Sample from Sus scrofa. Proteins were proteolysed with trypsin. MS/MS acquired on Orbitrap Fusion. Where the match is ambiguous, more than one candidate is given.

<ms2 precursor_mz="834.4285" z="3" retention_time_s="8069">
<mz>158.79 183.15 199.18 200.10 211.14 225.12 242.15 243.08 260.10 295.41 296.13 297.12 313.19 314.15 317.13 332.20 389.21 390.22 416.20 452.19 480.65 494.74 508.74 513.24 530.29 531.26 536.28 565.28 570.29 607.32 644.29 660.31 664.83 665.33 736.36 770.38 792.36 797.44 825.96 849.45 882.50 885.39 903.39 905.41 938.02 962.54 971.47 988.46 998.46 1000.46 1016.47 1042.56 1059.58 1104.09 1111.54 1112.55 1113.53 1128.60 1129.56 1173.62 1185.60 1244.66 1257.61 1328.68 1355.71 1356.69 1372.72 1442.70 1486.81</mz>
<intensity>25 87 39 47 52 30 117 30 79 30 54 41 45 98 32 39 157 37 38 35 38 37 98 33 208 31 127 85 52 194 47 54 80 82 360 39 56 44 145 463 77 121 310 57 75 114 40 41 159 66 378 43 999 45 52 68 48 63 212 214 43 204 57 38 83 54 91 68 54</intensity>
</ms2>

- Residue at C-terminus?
  K = lysine.

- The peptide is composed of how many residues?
  Residue count: 23.

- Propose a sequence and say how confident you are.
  {"MQGTLEDQIIQANPLLEAFGNAK": 0.99}

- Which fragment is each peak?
  183.15 [int PL-CO], 200.10 [int QA], 211.14 [int PL], 242.15 [int QI], 243.08 [b2-NH3], 260.10 [b2], 313.19 [int IQA], 314.15 [int QAN], 317.13 [b3], 332.20 [y3], 389.21 [y4], 513.24 [b5-H2O], 530.29 [y10++], 531.26 [b5], 536.28 [y5], 607.32 [y6], 660.31 [b6], 736.36 [y7], 849.45 [y8], 903.39 [b8], 962.54 [y9], 998.46 [b9-H2O], 1016.47 [b9], 1042.56 [y19++], 1059.58 [y10], 1111.54 [b10-H2O], 1129.56 [b10], 1173.62 [y11], 1244.66 [y12], 1257.61 [b11], 1355.71 [y13-NH3], 1372.72 [y13], 1442.70 [b13]

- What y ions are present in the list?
  y3, y4, y5, y6, y7, y8, y9, y10, y11, y12, y13 and y19.

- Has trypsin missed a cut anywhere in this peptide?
  No missed cleavages.